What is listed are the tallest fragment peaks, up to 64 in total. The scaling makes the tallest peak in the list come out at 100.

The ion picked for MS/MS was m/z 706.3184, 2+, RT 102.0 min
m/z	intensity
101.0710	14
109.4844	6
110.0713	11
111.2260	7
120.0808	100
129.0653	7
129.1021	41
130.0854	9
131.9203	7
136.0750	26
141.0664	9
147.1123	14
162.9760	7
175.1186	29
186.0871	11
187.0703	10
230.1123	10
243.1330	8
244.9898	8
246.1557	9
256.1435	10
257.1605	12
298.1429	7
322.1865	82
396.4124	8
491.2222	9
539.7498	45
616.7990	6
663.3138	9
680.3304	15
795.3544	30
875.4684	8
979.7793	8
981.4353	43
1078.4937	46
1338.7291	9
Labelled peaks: 175.1186: y1, 322.1865: y2, 680.3304: y5, 795.3544: y6, 981.4353: y7, 491.2222: y7(2+), 1078.4937: y8, 539.7498: y8(2+), 187.0703: b2, 663.3138: y5-NH3, 120.0808: immonium F
Ranked matches:
1. GEFPWDDKDFR (confident)
Molecular formula: C65H86N16O20
Monoisotopic mass: 1410.6204 Da
Precursor mass error: +1.3 ppm
Bonds covered: 7 of 10
Species: Mus musculus
Measured neutral mass: 1410.622 Da

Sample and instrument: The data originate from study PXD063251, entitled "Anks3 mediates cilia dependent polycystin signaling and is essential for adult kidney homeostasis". The origin of the sample is Mus musculus. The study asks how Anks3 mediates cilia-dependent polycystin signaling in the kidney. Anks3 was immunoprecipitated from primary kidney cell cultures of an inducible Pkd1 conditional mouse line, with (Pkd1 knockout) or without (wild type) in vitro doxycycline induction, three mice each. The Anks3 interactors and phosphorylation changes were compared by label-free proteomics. Recorded for this sample: strain: Pkd1 flox/flox; Pax8rtTA; TetOCre; material: primary kidney cell culture; extract: anti-Anks3 immunoprecipitate, 75 kDa gel band. Protease used: trypsin. Mass spectrometer used: Q Exactive Plus.